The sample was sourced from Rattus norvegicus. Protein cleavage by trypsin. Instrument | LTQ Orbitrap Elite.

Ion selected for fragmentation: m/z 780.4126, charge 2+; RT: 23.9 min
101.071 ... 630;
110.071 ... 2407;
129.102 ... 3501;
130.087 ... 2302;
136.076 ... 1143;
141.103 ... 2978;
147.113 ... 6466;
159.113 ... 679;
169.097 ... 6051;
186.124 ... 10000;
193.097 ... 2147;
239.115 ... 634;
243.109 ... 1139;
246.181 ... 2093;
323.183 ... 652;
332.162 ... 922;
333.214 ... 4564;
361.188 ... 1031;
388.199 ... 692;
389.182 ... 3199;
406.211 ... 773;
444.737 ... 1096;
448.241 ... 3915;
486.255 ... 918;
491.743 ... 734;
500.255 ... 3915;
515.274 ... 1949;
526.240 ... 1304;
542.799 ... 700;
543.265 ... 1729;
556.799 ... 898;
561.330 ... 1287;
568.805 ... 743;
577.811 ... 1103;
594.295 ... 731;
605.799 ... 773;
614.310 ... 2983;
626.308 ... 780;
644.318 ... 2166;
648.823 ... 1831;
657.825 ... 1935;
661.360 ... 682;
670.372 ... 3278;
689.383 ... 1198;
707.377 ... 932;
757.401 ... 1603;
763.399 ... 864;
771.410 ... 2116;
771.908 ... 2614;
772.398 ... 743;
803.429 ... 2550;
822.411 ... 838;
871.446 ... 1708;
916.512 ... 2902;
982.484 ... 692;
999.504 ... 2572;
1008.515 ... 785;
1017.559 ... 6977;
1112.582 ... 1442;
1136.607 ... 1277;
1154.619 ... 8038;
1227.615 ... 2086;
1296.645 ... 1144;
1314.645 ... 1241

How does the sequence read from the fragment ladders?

Charge 2+ and m/z 780.4126 put the neutral mass of the precursor at 1558.811 Da.

y ions: C-terminus first, starting mass water plus a proton (19.018):
y1 147.113: +128.095 = K
y2 246.181: +99.068 = V
y3 333.214: +87.033 = S
y4 448.241: +115.027 = D
y5 561.330: +113.089 = L/I
y6 689.383: +128.053 = Q
y7 803.429: +114.046 = N
y8 916.512: +113.083 = L/I
y9 1017.559: +101.047 = T
y10 1154.619: +137.060 = H
Delta (MH+ - last y): 405.20 = a gap, not read here

Here is the b series, read from the N-terminus and starting from a proton (1.007):
b 406.211: +405.204 = a gap, not read here
b 543.265: +137.054 = H
b 644.318: +101.053 = T
b 757.401: +113.083 = L/I
b 871.446: +114.045 = N
b 999.504: +128.058 = Q
b 1112.582: +113.078 = L/I
b 1227.615: +115.033 = D
b 1314.645: +87.030 = S
From the last b ion to the whole peptide (MH+ - H2O): 227.16 = a gap that fits K + V (order open)

So far the sequence reads <gap 405.204>HTLNQLDSVK, with masses in place of the unread parts. Mass does not tell L from I, so L stands for either.

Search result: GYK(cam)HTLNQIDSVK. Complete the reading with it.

405.204 = GYK(cam) (calculated 405.201)
Peptide mass: 1558.810 Da (calculated).

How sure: very likely
Fragment annotation: 101.07 immonium Q, 110.07 immonium H, 129.10 y1-H2O, 130.09 y1-NH3, 136.08 immonium Y, 147.11 y1, 193.10 a2, 239.12 int. HT, 243.11 int. NQ, 246.18 y2, 323.18 int. K(cam)H, 333.21 y3, 388.20 b3-H2O, 389.18 b3-NH3, 406.21 b3, 448.24 y4, 491.74 b8-NH3++, 500.26 b8++, 515.27 a4, 526.24 b4-NH3, 543.27 b4, 556.80 b9++, 561.33 y5, 568.81 y10-H2O++, 577.81 y10++, 605.80 b10-NH3++, 614.31 b10++, 626.31 b5-H2O, 644.32 b5, 648.82 b11-H2O++, 657.83 b11++, 661.36 y11-H2O++, 670.37 y11++, 689.38 y6, 757.40 b6, 771.41 precursor-H2O++, 771.91 precursor-NH3++, 803.43 y7, 871.45 b7, 916.51 y8, 982.48 b8-NH3, 999.50 b8, 1017.56 y9, 1112.58 b9, 1136.61 y10-H2O, 1154.62 y10, 1227.62 b10, 1296.65 b11-H2O, 1314.65 b11